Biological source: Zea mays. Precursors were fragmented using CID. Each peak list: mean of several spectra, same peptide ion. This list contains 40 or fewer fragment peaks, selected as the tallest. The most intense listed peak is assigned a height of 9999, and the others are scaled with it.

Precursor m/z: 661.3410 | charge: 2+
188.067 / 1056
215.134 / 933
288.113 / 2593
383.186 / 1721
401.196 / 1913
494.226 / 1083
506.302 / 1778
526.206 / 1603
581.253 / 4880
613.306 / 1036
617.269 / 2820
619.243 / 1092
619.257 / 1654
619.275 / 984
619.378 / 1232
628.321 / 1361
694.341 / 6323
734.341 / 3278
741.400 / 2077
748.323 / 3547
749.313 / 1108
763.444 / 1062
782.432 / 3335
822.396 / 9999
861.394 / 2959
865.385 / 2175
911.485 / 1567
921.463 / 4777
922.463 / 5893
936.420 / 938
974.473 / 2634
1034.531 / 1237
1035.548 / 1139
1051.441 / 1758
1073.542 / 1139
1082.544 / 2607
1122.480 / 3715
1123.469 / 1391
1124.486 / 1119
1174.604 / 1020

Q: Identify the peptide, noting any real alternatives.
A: {"DATIVQLSFGDR": "99%"}

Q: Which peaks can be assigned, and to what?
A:
| m/z | ion |
|---|---|
| 822.396 | y7 |
| 694.341 | y6 |
| 581.253 | y5 |
| 921.463 | y8 |
| 288.113 | b3 |
| 741.400 | b7 |
| 401.196 | b4 |
| 383.186 | b4-H2O |
| 628.321 | b6 |
| 494.226 | y4 |
| 215.134 | int(TI) |

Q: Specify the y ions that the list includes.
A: y4, y5, y6, y7 and y8.